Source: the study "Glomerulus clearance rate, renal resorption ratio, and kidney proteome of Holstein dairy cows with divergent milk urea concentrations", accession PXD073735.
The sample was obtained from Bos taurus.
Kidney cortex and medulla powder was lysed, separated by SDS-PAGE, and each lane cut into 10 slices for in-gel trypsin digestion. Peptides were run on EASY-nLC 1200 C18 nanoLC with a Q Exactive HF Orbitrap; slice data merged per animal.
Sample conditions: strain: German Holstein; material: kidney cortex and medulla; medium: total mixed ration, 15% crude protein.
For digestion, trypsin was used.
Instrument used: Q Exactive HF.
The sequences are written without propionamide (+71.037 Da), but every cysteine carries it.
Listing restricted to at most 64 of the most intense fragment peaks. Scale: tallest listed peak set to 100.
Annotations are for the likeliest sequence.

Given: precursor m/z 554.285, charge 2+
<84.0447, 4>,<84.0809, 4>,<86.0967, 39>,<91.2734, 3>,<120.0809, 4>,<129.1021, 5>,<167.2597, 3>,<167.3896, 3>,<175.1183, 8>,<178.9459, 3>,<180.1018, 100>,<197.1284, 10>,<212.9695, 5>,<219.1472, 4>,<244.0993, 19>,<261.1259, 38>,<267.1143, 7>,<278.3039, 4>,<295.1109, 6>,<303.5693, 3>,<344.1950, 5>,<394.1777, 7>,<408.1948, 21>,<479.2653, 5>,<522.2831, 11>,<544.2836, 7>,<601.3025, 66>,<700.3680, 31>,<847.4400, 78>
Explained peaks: {"175.1183": "y1 +R", "544.2836": "y5", "601.3025": "y6 +G", "700.3680": "y7 +V", "847.4400": "y8 +F", "261.1259": "b2 +IM[Oxidation]", "408.1948": "b3 +F", "197.1284": "b2-CH4SO", "344.1950": "b3-CH4SO", "522.2831": "parent-CH4SO++", "267.1143": "internal-M[Oxidation]F-CO", "295.1109": "internal-M[Oxidation]F", "394.1777": "internal-M[Oxidation]FV", "86.0967": "imm L/I", "120.0809": "imm F"}
Top hit: IM[Oxidation]FVGGPNTR (confidence 99%)
Molecular formula: C48H78N14O14S; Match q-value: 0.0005; Protein: 3-hydroxyanthranilate 3,4-dioxygenase (HAAO, Q0VCA8); Location: 34-43